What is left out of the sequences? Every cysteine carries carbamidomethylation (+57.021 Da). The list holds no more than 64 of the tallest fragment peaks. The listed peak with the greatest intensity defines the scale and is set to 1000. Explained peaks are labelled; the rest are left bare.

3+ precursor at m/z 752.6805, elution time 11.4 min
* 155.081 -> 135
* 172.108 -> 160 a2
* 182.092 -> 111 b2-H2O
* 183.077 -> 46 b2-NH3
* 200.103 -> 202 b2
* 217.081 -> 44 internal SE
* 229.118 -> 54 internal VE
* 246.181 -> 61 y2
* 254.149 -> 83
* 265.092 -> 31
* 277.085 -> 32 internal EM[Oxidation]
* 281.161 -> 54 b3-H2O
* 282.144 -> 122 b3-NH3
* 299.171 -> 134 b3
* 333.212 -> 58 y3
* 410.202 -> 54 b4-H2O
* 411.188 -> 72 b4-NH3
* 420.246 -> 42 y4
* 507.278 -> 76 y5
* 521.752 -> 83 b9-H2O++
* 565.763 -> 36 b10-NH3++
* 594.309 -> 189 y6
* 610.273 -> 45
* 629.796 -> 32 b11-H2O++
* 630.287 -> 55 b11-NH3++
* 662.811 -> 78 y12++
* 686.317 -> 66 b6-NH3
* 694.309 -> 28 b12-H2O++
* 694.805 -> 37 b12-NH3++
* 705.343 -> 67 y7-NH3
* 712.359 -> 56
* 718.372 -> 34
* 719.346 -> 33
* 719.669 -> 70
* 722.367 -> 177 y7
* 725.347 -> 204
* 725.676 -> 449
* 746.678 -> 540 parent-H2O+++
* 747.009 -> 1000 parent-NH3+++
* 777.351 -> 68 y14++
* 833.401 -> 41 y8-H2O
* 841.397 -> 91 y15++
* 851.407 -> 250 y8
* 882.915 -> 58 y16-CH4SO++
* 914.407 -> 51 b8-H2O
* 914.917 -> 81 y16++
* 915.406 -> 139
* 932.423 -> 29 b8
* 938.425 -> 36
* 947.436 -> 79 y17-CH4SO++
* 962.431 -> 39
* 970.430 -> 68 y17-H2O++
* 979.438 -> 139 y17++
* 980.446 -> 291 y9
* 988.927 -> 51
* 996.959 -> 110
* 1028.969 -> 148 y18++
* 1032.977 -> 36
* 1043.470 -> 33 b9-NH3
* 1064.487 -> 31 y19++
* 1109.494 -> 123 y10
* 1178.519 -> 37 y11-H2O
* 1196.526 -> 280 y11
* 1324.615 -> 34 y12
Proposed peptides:
1) QAVEM[Oxidation]KNDKSEEEQSSSSVK (prob. 0.99)
Mass error: -1.2 ppm | Bond coverage: 17 of 19 | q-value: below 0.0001 | From protein: Heterogeneous nuclear ribonucleoproteins C1/C2 (HNRNPC, P07910) | Protein's organism: Homo sapiens | Neutral mass: 2255.020 Da | Residues whose order the peaks leave open: N7-D8, V19-K20

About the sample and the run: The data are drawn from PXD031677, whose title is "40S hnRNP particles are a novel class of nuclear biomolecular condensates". This one is from Homo sapiens. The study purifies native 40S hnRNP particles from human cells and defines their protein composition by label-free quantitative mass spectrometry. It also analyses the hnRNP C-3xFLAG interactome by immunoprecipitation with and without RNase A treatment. Proteins were proteolysed with trypsin.